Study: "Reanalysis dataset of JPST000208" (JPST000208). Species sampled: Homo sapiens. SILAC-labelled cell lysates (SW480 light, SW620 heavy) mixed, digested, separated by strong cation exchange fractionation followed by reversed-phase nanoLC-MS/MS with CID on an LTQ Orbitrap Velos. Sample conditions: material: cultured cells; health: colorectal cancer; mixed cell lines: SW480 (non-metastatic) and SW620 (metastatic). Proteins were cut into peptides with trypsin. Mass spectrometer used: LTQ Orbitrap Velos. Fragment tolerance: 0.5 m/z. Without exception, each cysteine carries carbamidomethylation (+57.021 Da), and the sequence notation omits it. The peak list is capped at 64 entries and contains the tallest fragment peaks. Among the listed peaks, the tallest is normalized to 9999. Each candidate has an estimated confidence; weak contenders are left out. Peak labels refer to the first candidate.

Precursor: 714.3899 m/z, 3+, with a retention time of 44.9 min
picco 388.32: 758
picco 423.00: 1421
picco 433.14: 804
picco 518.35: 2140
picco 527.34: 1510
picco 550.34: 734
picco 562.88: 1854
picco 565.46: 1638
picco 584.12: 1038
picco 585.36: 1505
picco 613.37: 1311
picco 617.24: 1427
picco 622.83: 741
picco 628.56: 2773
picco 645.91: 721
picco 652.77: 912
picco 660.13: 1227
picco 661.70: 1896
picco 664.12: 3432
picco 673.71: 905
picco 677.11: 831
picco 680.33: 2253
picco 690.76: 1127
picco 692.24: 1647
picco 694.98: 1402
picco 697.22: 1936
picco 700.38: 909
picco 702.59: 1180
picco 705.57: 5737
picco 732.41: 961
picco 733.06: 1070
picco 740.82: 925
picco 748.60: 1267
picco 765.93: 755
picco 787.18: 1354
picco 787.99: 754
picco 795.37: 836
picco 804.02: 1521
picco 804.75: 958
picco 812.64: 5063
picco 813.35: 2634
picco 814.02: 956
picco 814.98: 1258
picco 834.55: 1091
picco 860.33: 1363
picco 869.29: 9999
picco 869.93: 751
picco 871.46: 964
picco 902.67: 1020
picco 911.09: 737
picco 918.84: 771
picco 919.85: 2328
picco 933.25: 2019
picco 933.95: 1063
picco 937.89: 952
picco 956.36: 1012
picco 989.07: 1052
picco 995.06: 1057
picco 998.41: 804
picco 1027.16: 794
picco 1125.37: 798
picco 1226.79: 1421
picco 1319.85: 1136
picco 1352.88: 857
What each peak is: 869.29: y15^2, 705.57: b11^2, 812.64: y14^2, 518.35: b4, 933.25: y16^2, 562.88: y10^2, 989.07: b17-18^2, 871.46: b7-18, 732.41: y7, 740.82: b12^2, 998.41: b17^2, 918.84: b15^2, 388.32: b3-17
Best hit: LYKLELEQTYQAKLDSAK
Estimated confidence: almost certain, 99%
Chemical formula: C97H157N23O31
Monoisotopic mass: 2140.1416 Da
Mass error: +2.9 ppm
Intensity explained: 34%
Bond coverage: 8 of 17
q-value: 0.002
Protein: Lamin-B2 (LMNB2, Q03252)
Location: 273-290
Measured neutral mass: 2140.148 Da
Residues whose order the peaks leave open: L1-Y2, E5-Q8, T9-Q11, K13-D15, S16-A17